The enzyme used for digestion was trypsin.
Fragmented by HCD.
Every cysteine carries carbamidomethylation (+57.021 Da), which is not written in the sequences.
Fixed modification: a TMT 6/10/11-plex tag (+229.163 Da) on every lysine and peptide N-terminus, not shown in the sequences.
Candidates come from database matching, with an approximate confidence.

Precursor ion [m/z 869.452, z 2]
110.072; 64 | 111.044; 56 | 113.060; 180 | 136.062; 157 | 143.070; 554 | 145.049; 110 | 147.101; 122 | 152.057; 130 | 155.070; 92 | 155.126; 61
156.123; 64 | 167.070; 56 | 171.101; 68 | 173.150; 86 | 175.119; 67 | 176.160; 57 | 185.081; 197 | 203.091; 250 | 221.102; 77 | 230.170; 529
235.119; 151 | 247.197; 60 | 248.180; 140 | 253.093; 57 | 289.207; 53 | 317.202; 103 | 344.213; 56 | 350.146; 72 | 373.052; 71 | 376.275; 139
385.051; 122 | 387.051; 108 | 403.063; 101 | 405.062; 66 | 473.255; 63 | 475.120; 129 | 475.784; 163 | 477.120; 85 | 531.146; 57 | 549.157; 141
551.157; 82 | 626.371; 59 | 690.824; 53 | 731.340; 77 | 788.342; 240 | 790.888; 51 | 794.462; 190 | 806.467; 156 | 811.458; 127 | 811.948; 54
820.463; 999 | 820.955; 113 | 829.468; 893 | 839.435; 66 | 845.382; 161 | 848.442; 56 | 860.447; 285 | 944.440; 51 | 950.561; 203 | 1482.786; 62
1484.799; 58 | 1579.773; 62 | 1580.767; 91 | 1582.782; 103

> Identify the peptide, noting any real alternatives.
SLY[Phospho]DRPASYK
Certainty: 0.99

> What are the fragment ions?
whole tag: 230.170
a1+: 289.207
b1+: 317.202
y1+: 376.275
y6++: 475.784
y3+: 626.371
b4+: 788.342
y5+: 794.462
prec-H3PO4++: 820.463
prec-H2O++: 860.447
b5+: 944.440
y6+: 950.561

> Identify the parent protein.
Platelet-derived growth factor receptor alpha (PDGFRA, P16234), residues 760 to 769.

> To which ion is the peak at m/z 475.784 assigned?
The ion at m/z 475.784 is y6++, corresponding to the last 6 residues (RPASYK), charge 2+.